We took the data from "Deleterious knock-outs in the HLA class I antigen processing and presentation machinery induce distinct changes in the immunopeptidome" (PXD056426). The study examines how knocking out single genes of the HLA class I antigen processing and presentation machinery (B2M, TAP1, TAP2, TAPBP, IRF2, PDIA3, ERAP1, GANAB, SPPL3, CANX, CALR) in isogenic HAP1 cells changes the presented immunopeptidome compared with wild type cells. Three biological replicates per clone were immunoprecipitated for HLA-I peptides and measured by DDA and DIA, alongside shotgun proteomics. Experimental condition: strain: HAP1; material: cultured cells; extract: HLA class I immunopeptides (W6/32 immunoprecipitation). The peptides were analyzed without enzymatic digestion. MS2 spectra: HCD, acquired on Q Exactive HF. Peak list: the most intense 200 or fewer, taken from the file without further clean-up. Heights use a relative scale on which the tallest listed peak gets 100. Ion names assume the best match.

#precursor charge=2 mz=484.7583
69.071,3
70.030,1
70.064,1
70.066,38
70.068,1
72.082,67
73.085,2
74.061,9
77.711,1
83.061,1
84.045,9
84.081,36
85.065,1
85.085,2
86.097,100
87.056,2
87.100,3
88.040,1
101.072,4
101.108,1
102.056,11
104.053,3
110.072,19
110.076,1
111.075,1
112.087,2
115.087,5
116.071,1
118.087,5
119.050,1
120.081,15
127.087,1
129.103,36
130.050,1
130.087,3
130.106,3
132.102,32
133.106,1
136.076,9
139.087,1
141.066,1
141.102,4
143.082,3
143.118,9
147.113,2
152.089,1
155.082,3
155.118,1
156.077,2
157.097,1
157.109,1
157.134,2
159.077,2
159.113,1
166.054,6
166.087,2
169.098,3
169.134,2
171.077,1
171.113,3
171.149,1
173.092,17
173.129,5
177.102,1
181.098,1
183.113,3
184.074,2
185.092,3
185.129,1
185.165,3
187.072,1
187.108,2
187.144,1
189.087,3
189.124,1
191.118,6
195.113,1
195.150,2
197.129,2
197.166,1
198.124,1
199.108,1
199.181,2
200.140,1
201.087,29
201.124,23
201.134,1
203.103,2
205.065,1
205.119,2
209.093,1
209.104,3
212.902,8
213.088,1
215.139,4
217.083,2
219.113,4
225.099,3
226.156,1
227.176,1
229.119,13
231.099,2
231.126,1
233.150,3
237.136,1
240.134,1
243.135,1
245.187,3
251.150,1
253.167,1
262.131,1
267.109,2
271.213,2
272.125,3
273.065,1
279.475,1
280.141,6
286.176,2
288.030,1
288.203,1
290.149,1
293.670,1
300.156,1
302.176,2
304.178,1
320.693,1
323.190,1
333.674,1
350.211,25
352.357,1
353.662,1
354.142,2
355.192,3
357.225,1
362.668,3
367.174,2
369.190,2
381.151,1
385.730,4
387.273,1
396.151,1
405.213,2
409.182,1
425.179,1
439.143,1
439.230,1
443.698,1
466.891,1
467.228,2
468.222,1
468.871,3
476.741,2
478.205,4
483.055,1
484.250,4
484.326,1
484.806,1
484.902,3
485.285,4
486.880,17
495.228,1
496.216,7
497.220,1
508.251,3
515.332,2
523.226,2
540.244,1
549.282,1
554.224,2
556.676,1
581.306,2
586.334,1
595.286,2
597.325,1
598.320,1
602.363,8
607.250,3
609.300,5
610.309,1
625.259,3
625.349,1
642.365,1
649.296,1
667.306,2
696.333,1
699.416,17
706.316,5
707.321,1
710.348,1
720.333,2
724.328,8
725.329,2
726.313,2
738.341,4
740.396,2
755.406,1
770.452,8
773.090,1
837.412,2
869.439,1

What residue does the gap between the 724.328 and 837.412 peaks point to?
Spacing 113.084 -> leucine or isoleucine (L/I), residue mass 113.084.

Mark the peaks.
132.102 [y1 +L], 245.187 [y2 +I], 598.320 [y5 +HSE], 740.396 [y7 +AA], 869.439 [y8 +E], 229.119 [b2 +VE], 300.156 [b3 +A], 508.251 [b5 +AH], 595.286 [b6 +S], 724.328 [b7 +E], 362.668 [b7++], 837.412 [b8 +I], 227.176 [y2-H2O], 706.316 [b7-H2O], 353.662 [b7-H2O++], 201.124 [a2], 696.333 [a7], 272.125 [EAA internal], 280.141 [AAH internal], 354.142 [HSE internal], 367.174 [AAHS internal], 409.182 [EAAH internal], 425.179 [AHSE internal], 467.228 [HSEI internal], 72.082 [Imm-V], 84.045 [Imm-E-H2O], 86.097 [Imm-L/I], 102.056 [Imm-E], 110.072 [Imm-H], 73.085 [Imm-V 13C], 87.100 [Imm-L/I 13C], 111.075 [Imm-H 13C], 133.106 [y1 13C], 707.321 [b7-H2O 13C], 725.329 [b7 13C]

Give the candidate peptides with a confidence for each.
* VEAAHSEIL - strong, 90%

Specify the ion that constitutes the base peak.
m/z 86.097 is due to Imm-L/I, that is, the immonium ion of leucine or isoleucine.